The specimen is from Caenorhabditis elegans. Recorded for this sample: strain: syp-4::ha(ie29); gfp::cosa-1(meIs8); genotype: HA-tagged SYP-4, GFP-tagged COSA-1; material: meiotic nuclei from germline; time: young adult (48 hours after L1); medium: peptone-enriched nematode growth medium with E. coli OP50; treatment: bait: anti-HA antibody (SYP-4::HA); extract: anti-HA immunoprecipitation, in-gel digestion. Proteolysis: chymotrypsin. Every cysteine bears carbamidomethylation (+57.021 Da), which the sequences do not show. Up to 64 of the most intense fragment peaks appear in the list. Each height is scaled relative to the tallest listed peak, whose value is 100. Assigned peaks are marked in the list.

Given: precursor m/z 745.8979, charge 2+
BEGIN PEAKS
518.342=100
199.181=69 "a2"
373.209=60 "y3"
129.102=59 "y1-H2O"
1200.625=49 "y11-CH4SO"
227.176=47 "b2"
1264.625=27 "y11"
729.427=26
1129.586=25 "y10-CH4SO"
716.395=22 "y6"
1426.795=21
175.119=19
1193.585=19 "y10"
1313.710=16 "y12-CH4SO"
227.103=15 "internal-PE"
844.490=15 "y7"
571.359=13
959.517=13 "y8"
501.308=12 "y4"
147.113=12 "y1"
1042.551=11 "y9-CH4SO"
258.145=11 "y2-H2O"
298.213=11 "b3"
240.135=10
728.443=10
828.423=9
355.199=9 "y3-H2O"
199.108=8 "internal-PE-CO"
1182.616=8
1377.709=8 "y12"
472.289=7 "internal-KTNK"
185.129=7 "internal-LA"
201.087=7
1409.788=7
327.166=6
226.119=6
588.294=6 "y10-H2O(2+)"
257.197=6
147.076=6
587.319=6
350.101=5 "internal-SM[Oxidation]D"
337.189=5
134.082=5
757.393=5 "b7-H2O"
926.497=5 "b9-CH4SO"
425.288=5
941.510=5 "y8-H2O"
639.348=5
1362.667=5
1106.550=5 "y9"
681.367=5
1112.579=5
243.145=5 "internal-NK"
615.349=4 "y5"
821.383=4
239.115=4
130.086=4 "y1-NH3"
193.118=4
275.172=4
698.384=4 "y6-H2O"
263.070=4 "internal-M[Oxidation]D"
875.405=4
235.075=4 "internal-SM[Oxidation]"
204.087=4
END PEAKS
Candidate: ILASM[Oxidation]DKTNKPEK - 99%
Molecular formula: C63H111N17O22S | Monoisotopic mass: 1489.7810 Da | Explained intensity: 65% | Bonds covered: 11 of 12 | Protein match: Synaptonemal complex protein 4 (syp-4, Q9N5K3) | Location: 271-283